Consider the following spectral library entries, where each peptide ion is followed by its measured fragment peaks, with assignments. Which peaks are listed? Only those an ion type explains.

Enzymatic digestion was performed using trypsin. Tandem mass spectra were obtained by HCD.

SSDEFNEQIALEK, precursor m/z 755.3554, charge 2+
147.0757 208 a2
147.1129 258 y1
157.0609 238 b2-H2O
175.0710 224 b2
185.0551 67 int SD-H2O
203.0656 64 int SD
217.0811 77 int DE-CO
245.0765 425 int DE
258.1447 329 y2-H2O
272.0876 511 b3-H2O
276.1552 357 y2
277.1180 68 int EF
290.0982 419 b3
332.1101 72 int SDE
372.1526 172 int NEQ
389.2396 367 y3
392.1457 159 int DEF
401.1327 150 b4-H2O
419.1408 258 b4
460.2754 999 y4
520.2042 55 int EFNE
566.2130 55 b5
573.3635 361 y5
684.3935 76 y6-NH3
701.4155 304 y6
812.4506 79 y7-H2O
830.4626 457 y7
927.4783 73 y8-NH3
944.5038 745 y8
1074.5464 69 y9-NH3
1091.5712 560 y9
1220.6205 168 y10
1335.6448 194 y11
P(correct): 99%

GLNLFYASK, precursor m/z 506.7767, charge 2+
143.1178 999 a2
147.1126 110 y1
171.1128 291 b2
200.1392 250 int LN-CO
216.1341 81 y2-H2O
228.1339 166 int LN
234.1445 322 y2
235.1084 43 int YA
261.1599 69 int LF
283.1440 120 int FY-CO
285.1552 222 b3
305.1814 322 y3
311.1388 140 int FY
322.1377 27 int YAS
375.2025 204 int NLF
382.1754 62 int FYA
424.2235 69 int LFY
468.2453 418 y4
538.2667 40 int NLFY
597.2984 50 y5-H2O
615.3123 499 y5
728.3963 232 y6
825.4176 137 y7-NH3
842.4401 374 y7
P(correct): 99%